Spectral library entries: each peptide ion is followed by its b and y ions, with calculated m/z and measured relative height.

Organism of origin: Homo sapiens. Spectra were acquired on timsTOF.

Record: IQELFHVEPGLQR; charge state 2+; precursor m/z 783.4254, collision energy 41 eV
242.150	46 b2
303.178	25 y2
371.193	100 b3
484.277	69 b4
570.336	38 y5
631.345	41 b5
699.378	63 y6
768.404	63 b6
798.447	36 y7
867.472	30 b7
935.506	87 y8
996.515	30 b8
1082.574	20 y9
1195.658	20 y10
1324.701	20 y11

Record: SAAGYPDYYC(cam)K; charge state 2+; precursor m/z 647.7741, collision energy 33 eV
287.135	75 b4
307.143	52 y2
470.207	69 y3
633.270	31 y4
748.297	41 y5
845.350	100 y6
1065.435	43 y8
1136.472	26 y9

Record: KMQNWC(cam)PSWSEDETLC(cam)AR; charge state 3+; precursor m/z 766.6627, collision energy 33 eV
388.201	54 b3
406.187	59 y3
519.271	100 y4
620.318	44 y5
653.279	41 b10++
688.324	65 b5
725.817	65 y12++
805.832	68 y13++
848.354	56 b6
864.388	32 y7
993.431	57 y8
1019.923	39 y16++
1032.439	41 b8
1080.463	32 y9
1266.542	30 y10
1305.550	16 b10

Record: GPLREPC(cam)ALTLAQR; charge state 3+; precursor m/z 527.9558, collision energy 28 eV
325.685	46 b6++
351.219	43 y6++
374.215	100 y3
405.700	29 b7++
424.267	49 b4
441.219	51 b8++
487.299	60 y4
515.279	29 y9++
553.309	50 b5
588.346	90 y5
701.430	33 y6
714.393	24 y12++
772.468	14 y7
810.393	27 b7
881.430	28 b8
932.498	40 y8
994.514	24 b9
1095.562	21 b10

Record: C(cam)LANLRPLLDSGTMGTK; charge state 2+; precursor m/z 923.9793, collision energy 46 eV
305.182	51 y3
436.222	54 y4
459.202	100 b4
537.270	9 y5
681.324	61 y7
728.387	56 b6
796.351	94 y8
1119.571	50 y11
1411.736	11 b13

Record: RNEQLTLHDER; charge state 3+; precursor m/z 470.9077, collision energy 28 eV
271.151	49 b2
278.627	49 y4++
304.162	54 y2
321.172	66 b5++
385.693	85 y6++
400.194	43 b3
419.188	60 y3
496.767	63 b8++
506.265	81 y8++
528.253	66 b4
556.247	57 y4
641.337	100 b5
669.331	29 y5
742.384	47 b6
770.379	70 y6
855.468	17 b7
883.463	14 y7

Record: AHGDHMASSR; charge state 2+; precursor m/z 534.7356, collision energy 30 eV
420.220	53 y4
518.211	46 b5
551.261	61 y5
688.320	86 y6
803.346	55 y7
860.368	100 y8

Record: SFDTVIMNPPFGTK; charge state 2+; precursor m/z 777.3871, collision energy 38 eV
235.108	59 b2
350.135	97 b3
451.182	54 b4
452.250	38 y4
549.303	34 y5
550.251	100 b5
646.356	90 y6
663.335	33 b6
760.399	45 y7
891.439	49 y8
1004.523	82 y9
1103.592	54 y10
1204.639	45 y11
1319.666	20 y12

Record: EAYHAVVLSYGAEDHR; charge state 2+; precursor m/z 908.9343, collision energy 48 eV
312.178	33 y2
427.205	38 y3
501.209	60 b4
572.246	100 b5
671.315	50 b6
684.306	33 y6
770.383	31 b7
847.369	26 y7
883.467	53 b8
934.401	44 y8
970.499	35 b9
1047.485	14 y9
1146.554	23 y10
1245.622	33 y11
1316.659	17 y12

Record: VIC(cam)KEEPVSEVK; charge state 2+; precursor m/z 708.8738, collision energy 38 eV
373.190	53 b3
462.256	28 y4
501.285	30 b4
630.328	41 b5
658.377	100 y6
759.371	30 b6
916.462	37 y8
955.492	45 b8
1042.524	16 b9
1044.557	40 y9
1171.566	6 b10
1204.588	29 y10

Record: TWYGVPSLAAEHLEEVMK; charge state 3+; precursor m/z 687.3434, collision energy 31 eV
288.134	72 b2
727.371	100 y13++
805.416	23 y15++
886.948	63 y16++
1085.530	69 y9
1156.567	62 y10